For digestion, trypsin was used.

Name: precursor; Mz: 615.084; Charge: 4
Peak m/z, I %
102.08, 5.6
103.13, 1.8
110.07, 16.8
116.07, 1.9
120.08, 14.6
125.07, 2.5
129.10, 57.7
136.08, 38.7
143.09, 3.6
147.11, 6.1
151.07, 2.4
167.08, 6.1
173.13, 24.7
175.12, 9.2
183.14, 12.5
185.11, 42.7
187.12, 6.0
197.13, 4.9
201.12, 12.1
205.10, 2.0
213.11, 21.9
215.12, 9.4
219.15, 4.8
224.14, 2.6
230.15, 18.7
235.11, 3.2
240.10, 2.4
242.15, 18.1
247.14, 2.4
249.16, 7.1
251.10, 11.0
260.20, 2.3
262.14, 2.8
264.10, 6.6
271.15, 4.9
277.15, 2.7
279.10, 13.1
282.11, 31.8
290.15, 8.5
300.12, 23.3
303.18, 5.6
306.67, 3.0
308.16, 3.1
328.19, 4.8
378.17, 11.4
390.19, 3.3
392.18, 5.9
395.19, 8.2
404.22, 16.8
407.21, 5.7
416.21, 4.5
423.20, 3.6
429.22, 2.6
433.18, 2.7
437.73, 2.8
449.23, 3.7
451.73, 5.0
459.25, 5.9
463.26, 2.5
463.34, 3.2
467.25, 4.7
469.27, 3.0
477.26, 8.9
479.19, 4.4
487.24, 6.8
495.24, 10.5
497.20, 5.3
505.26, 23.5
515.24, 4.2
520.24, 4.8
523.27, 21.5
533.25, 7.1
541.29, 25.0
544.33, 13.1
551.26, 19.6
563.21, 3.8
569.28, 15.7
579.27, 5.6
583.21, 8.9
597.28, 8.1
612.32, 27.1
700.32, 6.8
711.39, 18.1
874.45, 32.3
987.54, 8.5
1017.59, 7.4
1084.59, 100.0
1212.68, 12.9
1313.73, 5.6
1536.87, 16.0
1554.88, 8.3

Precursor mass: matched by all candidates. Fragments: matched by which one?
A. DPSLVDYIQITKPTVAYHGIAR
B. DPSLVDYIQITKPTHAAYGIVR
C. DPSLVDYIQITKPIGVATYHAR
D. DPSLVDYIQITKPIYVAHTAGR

Final answer: D, DPSLVDYIQITKPIYVAHTAGR.

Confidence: 99%
Peak labels: y10 at 1084.59; Imm-Y at 136.08; y8 at 874.45; b3-H2O at 282.11; y6 at 612.32; y5 at 541.29; internal-SL-CO at 173.13; b3 at 300.12; y5-H2O at 523.27; internal-IQ at 242.15; y7 at 711.39; y4 at 404.22; Imm-H at 110.07; y14-H2O at 1536.87; internal-DY at 279.10; y11 at 1212.68; internal-SL at 201.12; internal-VDY at 378.17; internal-DY-CO at 251.10; y1 at 175.12; y9 at 987.54; y14 at 1554.88; b4-H2O at 395.19; internal-YI-CO at 249.16; internal-DYI at 392.18; y12 at 1313.73; y3 at 303.18; y5++ at 271.15; internal-DYIQ at 520.24; internal-LVD at 328.19; y6++ at 306.67; y5-H2O++ at 262.14; y8++ at 437.73; internal-YI at 277.15; y8-NH3++ at 429.22